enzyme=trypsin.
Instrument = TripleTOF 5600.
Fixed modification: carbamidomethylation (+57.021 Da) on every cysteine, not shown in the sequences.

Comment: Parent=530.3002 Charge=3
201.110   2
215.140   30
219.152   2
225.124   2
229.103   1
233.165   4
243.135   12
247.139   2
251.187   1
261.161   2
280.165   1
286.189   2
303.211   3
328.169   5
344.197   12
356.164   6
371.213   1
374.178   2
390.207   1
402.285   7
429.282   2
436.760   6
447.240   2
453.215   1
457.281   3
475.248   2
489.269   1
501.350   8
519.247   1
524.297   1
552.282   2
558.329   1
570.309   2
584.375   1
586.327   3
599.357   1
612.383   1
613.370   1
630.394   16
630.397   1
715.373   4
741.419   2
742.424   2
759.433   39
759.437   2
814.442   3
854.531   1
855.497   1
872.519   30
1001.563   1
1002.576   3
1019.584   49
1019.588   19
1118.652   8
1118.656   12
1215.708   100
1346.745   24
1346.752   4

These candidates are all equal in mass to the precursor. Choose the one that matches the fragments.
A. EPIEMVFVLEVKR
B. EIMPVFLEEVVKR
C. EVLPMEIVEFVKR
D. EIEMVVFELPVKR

The peptide is EIMPVFLEEVVKR (B). b and y ions that find a matching peak: 2 for A, 13 for B, 3 for C and 4 for D.

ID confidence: secure
What each peak is:
ion	m/z
y(2)	303.211
y(3)	402.285
y(4)	501.350
y(5)	630.394
y(6)	759.437
y(7)	872.519
y(7)++	436.760
y(8)	1019.588
y(9)	1118.656
y(10)	1215.708
y(11)	1346.752
b(2)	243.135
b(3)	374.178
y(2)-NH3	286.189
y(5)-H2O	612.383
y(5)-NH3	613.370
y(6)-H2O	741.419
y(6)-H2O++	371.213
y(7)-NH3	855.497
y(10)-H2O++	599.357
b(2)-H2O	225.124
b(3)-H2O	356.164
b(4)-H2O	453.215
b(5)-H2O	552.282
a(2)	215.140
parent-H2O+++	524.297
int FL-CO	233.165
int FL	261.161
int MPV	328.169
int PVF	344.197
int PVFL	457.281
int VFLE	489.269
int FLEE	519.247
int PVFLE	586.327